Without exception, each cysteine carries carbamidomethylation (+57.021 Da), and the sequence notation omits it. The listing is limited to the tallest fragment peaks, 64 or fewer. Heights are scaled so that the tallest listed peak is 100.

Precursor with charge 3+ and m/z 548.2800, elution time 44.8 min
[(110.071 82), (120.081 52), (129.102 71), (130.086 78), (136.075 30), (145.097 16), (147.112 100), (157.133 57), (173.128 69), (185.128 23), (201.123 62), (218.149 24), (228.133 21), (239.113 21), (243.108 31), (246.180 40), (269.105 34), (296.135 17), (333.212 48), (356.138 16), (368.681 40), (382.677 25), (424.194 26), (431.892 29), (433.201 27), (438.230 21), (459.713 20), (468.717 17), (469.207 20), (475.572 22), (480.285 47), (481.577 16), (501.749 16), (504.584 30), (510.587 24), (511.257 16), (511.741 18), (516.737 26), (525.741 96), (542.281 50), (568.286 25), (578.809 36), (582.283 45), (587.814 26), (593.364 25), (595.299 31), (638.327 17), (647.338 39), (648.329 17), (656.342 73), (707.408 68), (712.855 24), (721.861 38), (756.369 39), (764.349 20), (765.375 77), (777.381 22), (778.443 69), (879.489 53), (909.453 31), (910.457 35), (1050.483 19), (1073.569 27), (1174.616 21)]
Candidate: LSMHTGHTANIFSVK, probability 99%
Modified residues: none
Elemental formula: C72H115N21O21S
Share of listed intensity explained: 76%
Species: Homo sapiens
Precursor neutral mass: 1641.818 Da
Order taken from the database: G6-H7
Peaks accounted for:
110.071 → imm(H)
120.081 → imm(F)
129.102 → y1-H2O
130.086 → y1-NH3
147.112 → y1
173.128 → a2
201.123 → b2
228.133 → internal NI
239.113 → internal HT
246.180 → y2
269.105 → internal MH
296.135 → internal HTG
333.212 → y3
356.138 → internal SMH
382.677 → b7(2+)
424.194 → b8-H2O(2+)
433.201 → b8(2+)
459.713 → b9-H2O(2+)
468.717 → b9(2+)
480.285 → y4
481.577 → y13(3+)
510.587 → y14(3+)
516.737 → b10-H2O(2+)
525.741 → b10(2+)
542.281 → prec-H2O(3+)
578.809 → y11-H2O(2+)
582.283 → b11(2+)
587.814 → y11(2+)
593.364 → y5
647.338 → y12-H2O(2+)
656.342 → y12(2+)
707.408 → y6
712.855 → y13-H2O(2+)
721.861 → y13(2+)
756.369 → y14-H2O(2+)
764.349 → b7
765.375 → y14(2+)
778.443 → y7
879.489 → y8
1050.483 → b10
1073.569 → y10
1174.616 → y11

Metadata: This sample is of Homo sapiens origin. The method of fragmentation was HCD.